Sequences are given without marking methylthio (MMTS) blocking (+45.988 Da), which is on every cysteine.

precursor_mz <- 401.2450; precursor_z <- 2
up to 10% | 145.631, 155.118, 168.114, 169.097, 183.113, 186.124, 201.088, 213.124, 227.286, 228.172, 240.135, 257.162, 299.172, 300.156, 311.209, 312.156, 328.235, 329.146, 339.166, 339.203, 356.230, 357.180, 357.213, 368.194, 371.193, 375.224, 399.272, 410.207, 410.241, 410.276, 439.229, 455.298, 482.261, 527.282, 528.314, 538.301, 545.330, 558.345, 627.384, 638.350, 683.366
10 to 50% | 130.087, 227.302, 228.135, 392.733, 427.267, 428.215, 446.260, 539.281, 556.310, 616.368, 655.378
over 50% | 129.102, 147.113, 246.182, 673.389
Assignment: KGAVAEVK (high)
Formula: C35H64N10O11; Monoisotopic mass: 800.4756 Da; Precursor mass error: -0.2 ppm; Intensity explained: 87%; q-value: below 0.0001; Observed mass: 800.475 Da; Residues the ladder does not order: none
Assigned peaks: 129.10 (y1-H2O), 130.09 (y1-NH3), 147.11 (y1), 168.11 (b2-H2O), 169.10 (b2-NH3), 186.12 (b2), 201.09 (int AE), 228.14 (int GAV), 228.17 (y2-H2O), 240.14 (b3-NH3), 246.18 (y2), 257.16 (b3), 299.17 (int GAVA), 300.16 (int VAE), 328.24 (a4), 339.20 (b4-NH3), 356.23 (b4), 357.21 (y3-H2O), 371.19 (int AVAE), 375.22 (y3), 392.73 (precursor-NH3++), 399.27 (a5), 410.24 (b5-NH3), 427.27 (b5), 446.26 (y4), 528.31 (a6), 538.30 (b6-H2O), 539.28 (b6-NH3), 545.33 (y5), 556.31 (b6), 616.37 (y6), 627.38 (a7), 638.35 (b7-NH3), 655.38 (b7), 673.39 (y7)

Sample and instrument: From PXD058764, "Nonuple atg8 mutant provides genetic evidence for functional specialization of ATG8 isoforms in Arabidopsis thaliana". The sample derives from Arabidopsis thaliana. Proteins were digested with trypsin. MS/MS on Orbitrap Exploris 480, fragmentation by HCD.